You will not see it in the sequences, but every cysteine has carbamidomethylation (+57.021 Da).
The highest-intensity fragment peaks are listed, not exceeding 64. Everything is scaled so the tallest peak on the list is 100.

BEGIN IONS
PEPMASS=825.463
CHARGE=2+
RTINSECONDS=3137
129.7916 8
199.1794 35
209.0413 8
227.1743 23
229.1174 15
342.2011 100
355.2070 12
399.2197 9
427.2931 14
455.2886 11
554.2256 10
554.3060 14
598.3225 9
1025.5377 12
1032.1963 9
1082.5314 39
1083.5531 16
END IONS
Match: ILDLLGIDKDQAHAK 0.99
Mods: none
Molecular formula: C73H124N20O23
Explained intensity: 74%
Cleavages seen: 7 of 14
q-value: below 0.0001
From protein: Aspartate--tRNA(Asp/Asn) ligase (aspS, A0A0K2GA72)
Location: 499-513
Order not fixed by the main ion series: L5-G6, I7-D8, K9-D10, Q11-A12, H13-K15
Matched peaks:
199.18	a2
227.17	b2
229.12	internal LD
342.20	b3
355.21	y3
399.22	y7^2+
427.29	a4
455.29	b4
554.31	y5
598.32	y11^2+
1025.54	y9

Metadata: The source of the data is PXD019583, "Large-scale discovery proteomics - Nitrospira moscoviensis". Organism of origin: Nitrospira moscoviensis. Conditions of this sample: run type: fraction series; strain: M-1; genome: NZ_CP011801.1; material: cells; medium: NOB mineral salts medium with nitrite; setting: membrane bioreactor, steady state; extract: soluble protein fraction, high pH reversed-phase fractionated; fraction: high pH fraction 8. Proteins were digested with trypsin. What were the spectra measured on? Q Exactive.